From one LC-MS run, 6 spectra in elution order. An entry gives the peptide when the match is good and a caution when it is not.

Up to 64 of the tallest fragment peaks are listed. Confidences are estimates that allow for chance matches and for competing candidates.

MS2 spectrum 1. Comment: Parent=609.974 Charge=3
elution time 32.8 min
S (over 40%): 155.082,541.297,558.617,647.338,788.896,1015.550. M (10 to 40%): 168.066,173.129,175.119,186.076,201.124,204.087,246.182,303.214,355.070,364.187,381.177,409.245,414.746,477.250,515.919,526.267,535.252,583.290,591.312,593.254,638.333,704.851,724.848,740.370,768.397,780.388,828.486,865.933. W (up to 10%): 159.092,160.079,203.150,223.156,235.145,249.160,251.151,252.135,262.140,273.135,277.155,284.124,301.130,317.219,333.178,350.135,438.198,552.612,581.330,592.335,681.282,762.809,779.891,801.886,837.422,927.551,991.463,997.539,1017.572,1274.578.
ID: PGPPADPDGGPRPQADRK 0.90
Modifications: none; Calculated mass: 1826.9024 Da; Bond coverage: 8 of 17; From protein: Mitochondrial antiviral-signaling protein (MAVS, Q7Z434); Peptide ends: one end was not made by the enzyme
Assignments:
- 303.214: y2
- 541.297: y10^2+
- 647.338: y12^2+
- 704.851: y13^2+
- 740.370: y14^2+
- 788.896: y15^2+
- 526.267: y15^3+
- 837.422: y16^2+
- 558.617: y16^3+
- 865.933: y17^2+
- 155.082: b2
- 252.135: b3
- 535.252: b6
- 638.333: y12-H2O^2+
- 779.891: y15-H2O^2+
- 780.388: y15-NH3^2+
- 284.124: int. PAD
- 381.177: int. PPAD
- 593.254: int. PPADPD

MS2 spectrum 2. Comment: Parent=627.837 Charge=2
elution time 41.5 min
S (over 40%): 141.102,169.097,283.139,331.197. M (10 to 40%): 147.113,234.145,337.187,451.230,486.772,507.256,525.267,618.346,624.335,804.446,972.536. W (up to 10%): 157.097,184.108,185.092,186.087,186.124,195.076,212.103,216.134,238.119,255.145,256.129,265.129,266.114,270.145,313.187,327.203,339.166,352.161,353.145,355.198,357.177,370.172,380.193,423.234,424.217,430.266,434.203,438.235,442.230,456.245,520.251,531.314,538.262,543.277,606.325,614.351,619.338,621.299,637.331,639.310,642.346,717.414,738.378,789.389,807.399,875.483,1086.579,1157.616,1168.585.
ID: PANPASVSTVPSK 0.99
Modifications: none; Calculated mass: 1253.6616 Da; Bond coverage: 12 of 12; From protein: Mitochondrial antiviral-signaling protein (MAVS, Q7Z434); Peptide ends: one end was not made by the enzyme
Assignments:
- 147.113: y1
- 234.145: y2
- 331.197: y3
- 430.266: y4
- 531.314: y5
- 618.346: y6
- 717.414: y7
- 804.446: y8
- 875.483: y9
- 972.536: y10
- 486.772: y10^2+
- 1086.579: y11
- 1157.616: y12
- 169.097: b2
- 283.139: b3
- 380.193: b4
- 451.230: b5
- 538.262: b6
- 637.331: b7
- 216.134: y2-H2O
- 313.187: y3-H2O
- 265.129: b3-H2O
- 266.114: b3-NH3
- 434.203: b5-NH3
- 520.251: b6-H2O
- 807.399: b9-H2O
- 141.102: a2
- 255.145: a3
- 423.234: a5
- 157.097: int. PS-CO
- 184.108: int. NP-CO
- 185.092: int. PS
- 186.087: int. AN
- 212.103: int. NP
- 238.119: int. PAS-H2O
- 256.129: int. PAS
- 355.198: int. PASV
- 370.172: int. NPAS
- 442.230: int. PASVS
- 543.277: int. PASVST

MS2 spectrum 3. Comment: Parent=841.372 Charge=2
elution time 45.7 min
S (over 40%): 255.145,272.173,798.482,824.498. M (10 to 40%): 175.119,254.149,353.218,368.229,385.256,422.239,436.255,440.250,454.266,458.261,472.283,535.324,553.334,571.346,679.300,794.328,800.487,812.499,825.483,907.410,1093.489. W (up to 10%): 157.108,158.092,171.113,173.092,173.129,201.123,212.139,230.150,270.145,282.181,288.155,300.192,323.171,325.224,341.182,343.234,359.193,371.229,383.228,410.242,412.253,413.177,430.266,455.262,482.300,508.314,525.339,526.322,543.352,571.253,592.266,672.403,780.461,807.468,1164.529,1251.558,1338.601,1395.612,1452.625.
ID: GATGGSSAWLDSSSENR 0.90
Modifications: none; Calculated mass: 1680.7340 Da; Bond coverage: 11 of 16; From protein: Mitochondrial antiviral-signaling protein (MAVS, Q7Z434); Peptide ends: one end was not made by the enzyme
Assignments:
- 175.119: y1
- 592.266: y5
- 679.300: y6
- 794.328: y7
- 907.410: y8
- 1093.489: y9
- 1164.529: y10
- 1251.558: y11
- 1338.601: y12
- 1395.612: y13
- 1452.625: y14
- 157.108: y1-H2O
- 158.092: y1-NH3
- 413.177: b6-H2O

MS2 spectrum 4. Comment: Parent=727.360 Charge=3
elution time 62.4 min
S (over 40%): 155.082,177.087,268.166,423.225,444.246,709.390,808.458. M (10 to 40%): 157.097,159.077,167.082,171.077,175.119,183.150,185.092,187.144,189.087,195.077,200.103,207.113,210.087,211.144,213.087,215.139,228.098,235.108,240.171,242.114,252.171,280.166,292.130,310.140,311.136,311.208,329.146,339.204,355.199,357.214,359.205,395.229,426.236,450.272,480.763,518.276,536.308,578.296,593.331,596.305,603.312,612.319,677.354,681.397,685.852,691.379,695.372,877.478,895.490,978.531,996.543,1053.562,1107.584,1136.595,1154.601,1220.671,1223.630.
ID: LPGPTGSVVSTGTSFSSSSPGLAS 0.90
Modifications: none; Calculated mass: 2179.0645 Da; Bond coverage: 10 of 23; From protein: Mitochondrial antiviral-signaling protein (MAVS, Q7Z434); Peptide ends: one end was not made by the enzyme
Assignments:
- 177.087: y2
- 444.246: y5
- 211.144: b2
- 268.166: b3
- 709.390: b8
- 808.458: b9
- 895.490: b10
- 996.543: b11
- 1053.562: b12
- 1154.601: b13
- 159.077: y2-H2O
- 426.236: y5-H2O
- 691.379: b8-H2O
- 877.478: b10-H2O
- 978.531: b11-H2O
- 1136.595: b13-H2O
- 1223.630: b14-H2O
- 183.150: a2
- 240.171: a3
- 681.397: a8
- 155.082: int. PG
- 157.097: int. SP-CO
- 167.082: int. SP-H2O
- 171.077: int. ST-H2O
- 185.092: int. SP
- 189.087: int. ST
- 207.113: int. SF-CO
- 235.108: int. SF
- 242.114: int. SPG
- 329.146: int. SSPG
- 339.204: int. PGLA
- 355.199: int. SPGL

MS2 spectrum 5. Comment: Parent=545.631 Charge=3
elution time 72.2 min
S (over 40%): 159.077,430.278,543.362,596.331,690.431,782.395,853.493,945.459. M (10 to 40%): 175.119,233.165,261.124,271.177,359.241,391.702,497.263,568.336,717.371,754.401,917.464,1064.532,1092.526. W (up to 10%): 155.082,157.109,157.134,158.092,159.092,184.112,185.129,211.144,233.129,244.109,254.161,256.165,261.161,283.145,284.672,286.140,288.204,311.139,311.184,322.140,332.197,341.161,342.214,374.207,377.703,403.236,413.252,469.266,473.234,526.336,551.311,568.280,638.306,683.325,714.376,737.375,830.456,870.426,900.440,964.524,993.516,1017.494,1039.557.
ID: RPGWVE[Carbamidomethyl]YFIAALR 0.90
Modifications: carbamidomethylation on E6; Calculated mass: 1633.8729 Da; Bond coverage: 11 of 12; From protein: Mitochondrial antiviral-signaling protein (MAVS, Q7Z434)
Assignments:
- 175.119: y1
- 288.204: y2
- 359.241: y3
- 430.278: y4
- 543.362: y5
- 690.431: y6
- 853.493: y7
- 1039.557: y8
- 254.161: b2
- 311.184: b3
- 497.263: b4
- 596.331: b5
- 782.395: b6
- 391.702: b6^2+
- 945.459: b7
- 473.234: b7^2+
- 1092.526: b8
- 157.109: y1-H2O
- 158.092: y1-NH3
- 271.177: y2-NH3
- 342.214: y3-NH3
- 413.252: y4-NH3
- 526.336: y5-NH3
- 469.266: a4
- 568.336: a5
- 754.401: a6
- 917.464: a7
- 1064.532: a8
- 155.082: int. PG
- 157.134: int. IA-CO
- 185.129: int. IA
- 233.165: int. FI-CO
- 244.109: int. GW
- 256.165: int. IAA
- 261.161: int. FI
- 283.145: int. YF-CO
- 286.140: int. VE[Carbamidomethyl]
- 311.139: int. YF
- 332.197: int. FIA
- 341.161: int. PGW
- 403.236: int. FIAA
- 159.092: imm(W)

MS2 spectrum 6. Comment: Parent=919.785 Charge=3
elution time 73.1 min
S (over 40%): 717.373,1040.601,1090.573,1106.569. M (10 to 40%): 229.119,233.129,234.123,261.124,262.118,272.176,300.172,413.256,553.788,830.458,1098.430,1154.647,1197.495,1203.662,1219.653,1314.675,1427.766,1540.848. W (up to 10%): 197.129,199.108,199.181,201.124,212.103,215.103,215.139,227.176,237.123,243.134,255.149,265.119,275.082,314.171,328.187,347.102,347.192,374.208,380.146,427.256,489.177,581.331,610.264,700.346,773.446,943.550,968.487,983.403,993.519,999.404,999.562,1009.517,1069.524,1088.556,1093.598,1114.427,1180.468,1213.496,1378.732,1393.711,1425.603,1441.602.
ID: NFSNFC[Carbamidomethyl]NVDVVEILP[Oxidation]YLPC[Carbamidomethyl]LTAR 0.75
Assignments:
- 717.373: y6
- 830.458: y7
- 993.519: y8
- 1106.569: y9
- 553.788: y9^2+
- 1219.653: y10
- 262.118: b2
- 610.264: b5
- 983.403: b8
- 1098.430: b9
- 1197.495: b10
- 1425.603: b12
- 700.346: y6-NH3
- 1088.556: y9-H2O
- 1180.468: b10-NH3
- 234.123: a2
- 314.171: int. VDV
- 328.187: int. VVE
- 374.208: int. YLP
- 489.177: int. C[Carbamidomethyl]NVD

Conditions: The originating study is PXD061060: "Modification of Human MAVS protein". The sample was prepared from Homo sapiens. Conditions of this sample: strain: HEK293; material: immunoprecipitated MAVS protein gel band; genotype: MAVS overexpression (plasmid transfection); time: 24 h after transfection; extract: MAVS immunoprecipitation, in-gel trypsin digest. Proteins were subjected to digestion with trypsin. Spectra were recorded on Orbitrap Exploris 480 using HCD fragmentation.